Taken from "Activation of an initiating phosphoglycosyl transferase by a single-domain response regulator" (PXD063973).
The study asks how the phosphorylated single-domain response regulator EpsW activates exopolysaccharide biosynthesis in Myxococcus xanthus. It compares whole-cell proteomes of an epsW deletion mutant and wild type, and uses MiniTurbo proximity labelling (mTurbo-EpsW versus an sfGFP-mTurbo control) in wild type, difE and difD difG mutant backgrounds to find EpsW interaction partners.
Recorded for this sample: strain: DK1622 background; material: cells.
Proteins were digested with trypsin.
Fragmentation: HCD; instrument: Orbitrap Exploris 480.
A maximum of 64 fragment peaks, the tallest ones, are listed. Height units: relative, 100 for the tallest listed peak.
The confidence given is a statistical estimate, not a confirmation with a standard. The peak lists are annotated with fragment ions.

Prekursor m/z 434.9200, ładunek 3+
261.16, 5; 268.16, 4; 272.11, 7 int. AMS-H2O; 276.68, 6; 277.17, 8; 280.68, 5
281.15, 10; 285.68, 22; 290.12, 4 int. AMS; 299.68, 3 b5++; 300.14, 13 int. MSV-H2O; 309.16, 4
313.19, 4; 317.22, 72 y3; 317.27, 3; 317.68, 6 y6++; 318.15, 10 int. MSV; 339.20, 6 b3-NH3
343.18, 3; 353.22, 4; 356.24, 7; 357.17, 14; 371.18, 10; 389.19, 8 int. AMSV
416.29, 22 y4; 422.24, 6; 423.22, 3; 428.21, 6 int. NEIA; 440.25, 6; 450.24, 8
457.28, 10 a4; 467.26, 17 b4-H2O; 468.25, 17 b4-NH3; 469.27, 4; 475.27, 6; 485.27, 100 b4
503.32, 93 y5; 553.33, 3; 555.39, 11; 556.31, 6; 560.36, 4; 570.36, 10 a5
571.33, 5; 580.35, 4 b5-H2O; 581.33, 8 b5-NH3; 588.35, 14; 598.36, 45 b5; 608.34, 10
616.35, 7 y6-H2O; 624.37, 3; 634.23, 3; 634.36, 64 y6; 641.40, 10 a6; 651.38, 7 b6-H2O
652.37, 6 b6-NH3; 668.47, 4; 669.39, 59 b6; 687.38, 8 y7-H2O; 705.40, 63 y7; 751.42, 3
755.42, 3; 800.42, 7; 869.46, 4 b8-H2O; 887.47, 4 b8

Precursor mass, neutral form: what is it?
Take the m/z, subtract 1.00728, multiply what remains by 3, and you get 1301.738 Da.

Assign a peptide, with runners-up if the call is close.
KLNEIAMSVIGK (confidence 99%)

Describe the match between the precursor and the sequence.
The m/z calculates to 434.9198, so the error is +0.4 ppm.